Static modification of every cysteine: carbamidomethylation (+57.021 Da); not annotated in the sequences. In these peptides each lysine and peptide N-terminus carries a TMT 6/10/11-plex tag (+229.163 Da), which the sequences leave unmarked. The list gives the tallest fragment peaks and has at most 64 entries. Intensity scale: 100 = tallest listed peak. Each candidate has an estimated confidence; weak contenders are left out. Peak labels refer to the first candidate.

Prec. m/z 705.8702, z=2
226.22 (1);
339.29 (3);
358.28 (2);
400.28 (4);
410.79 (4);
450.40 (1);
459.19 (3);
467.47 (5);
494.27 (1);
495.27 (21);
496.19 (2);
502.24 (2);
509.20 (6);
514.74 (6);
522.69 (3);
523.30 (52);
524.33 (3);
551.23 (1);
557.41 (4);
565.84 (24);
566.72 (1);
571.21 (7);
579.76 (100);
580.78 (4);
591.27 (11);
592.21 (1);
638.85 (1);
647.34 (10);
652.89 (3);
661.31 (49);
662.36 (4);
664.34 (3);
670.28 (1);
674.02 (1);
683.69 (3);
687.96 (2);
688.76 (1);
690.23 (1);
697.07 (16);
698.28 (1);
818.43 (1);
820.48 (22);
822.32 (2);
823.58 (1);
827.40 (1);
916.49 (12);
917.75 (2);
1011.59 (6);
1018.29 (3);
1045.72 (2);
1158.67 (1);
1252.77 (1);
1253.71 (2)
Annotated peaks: 591.27 [y5], 916.49 [y8 +PNN], 495.27 [b3 +GAH], 820.48 [b6 +PNN], 410.79 [b6++], 523.30 [b8++ +PQ], 579.76 [b9++ +I], 661.31 [b10++ +Y], 467.47 [a3], 697.07 [parent-H2O++], 496.19 [b3 isotope]
ID: GAHPNNPQIYA
Conf.: 99%
Modifications: only the fixed ones | Monoisotopic mass: 1409.7255 Da | Bonds covered: 5 of 10 | Taxon: Paratrimastix pyriformis | Cleavage: one end was not made by the enzyme | Residues whose order the peaks leave open: G1-H3, P4-N6, P7-Q8

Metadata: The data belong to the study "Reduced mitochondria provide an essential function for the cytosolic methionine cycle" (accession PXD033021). Derived from Paratrimastix pyriformis. Experimental condition: material: cells; tmt channels: differential centrifugation subcellular fractions (LOPIT). For digestion, trypsin was used. Which instrument and fragmentation? Orbitrap Fusion and CID. Expect fragment mass errors of up to 0.5 m/z.